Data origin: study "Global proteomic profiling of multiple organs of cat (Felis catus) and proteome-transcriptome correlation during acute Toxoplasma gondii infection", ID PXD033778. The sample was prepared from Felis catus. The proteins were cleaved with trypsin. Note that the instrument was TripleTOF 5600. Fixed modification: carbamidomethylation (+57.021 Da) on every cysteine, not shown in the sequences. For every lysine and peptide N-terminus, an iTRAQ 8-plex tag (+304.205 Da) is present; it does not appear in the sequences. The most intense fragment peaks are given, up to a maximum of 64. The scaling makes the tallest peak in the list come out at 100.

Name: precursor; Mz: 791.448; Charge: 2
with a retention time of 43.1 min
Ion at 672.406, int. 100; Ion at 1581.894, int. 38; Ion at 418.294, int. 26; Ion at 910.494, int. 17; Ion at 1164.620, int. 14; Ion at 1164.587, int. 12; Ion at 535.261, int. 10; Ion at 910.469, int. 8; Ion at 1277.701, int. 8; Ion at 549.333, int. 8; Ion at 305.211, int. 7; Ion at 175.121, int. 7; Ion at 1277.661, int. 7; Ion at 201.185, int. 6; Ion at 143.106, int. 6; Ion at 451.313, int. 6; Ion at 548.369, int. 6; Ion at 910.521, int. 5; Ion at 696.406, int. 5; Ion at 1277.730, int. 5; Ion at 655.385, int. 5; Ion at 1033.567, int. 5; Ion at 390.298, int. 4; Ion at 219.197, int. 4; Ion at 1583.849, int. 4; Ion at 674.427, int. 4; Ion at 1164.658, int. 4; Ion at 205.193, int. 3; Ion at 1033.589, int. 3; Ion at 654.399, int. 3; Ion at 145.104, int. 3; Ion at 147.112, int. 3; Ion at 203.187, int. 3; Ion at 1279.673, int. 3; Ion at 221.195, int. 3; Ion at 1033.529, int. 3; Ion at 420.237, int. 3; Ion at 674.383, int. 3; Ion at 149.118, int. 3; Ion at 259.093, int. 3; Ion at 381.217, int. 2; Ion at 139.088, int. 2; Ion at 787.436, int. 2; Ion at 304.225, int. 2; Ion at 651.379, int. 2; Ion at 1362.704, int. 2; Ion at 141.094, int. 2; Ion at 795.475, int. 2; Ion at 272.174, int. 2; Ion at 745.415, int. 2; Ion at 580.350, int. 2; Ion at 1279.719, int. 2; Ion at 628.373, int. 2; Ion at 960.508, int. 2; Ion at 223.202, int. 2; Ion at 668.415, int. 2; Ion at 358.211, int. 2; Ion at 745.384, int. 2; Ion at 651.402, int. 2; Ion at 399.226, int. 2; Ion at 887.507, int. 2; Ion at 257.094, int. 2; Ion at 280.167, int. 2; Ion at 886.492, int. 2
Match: IMFVDPSLTVR - almost certain
Mods: only the fixed ones
Molecular formula: C65[13C]7H120N17[15N]O19S
Matched intensity: 60%
Bond coverage: 6 of 10
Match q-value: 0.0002
Taxon: Felis catus
Measured neutral mass: 1580.881 Da
Residues whose order the peaks leave open: P6-V10
Ions assigned:
y1	175.121
cleaved tag	305.211
y3-NH3	358.211
a1	390.298
PSLT internal	399.226
b1	418.294
b2	549.333
y6-H2O	654.399
y6-NH3	655.385
a3	668.415
y6	672.406
b3	696.406
y7	787.436
b4	795.475
y8	886.492
b5	910.494
y9	1033.567
y10	1164.620
precursor	1581.894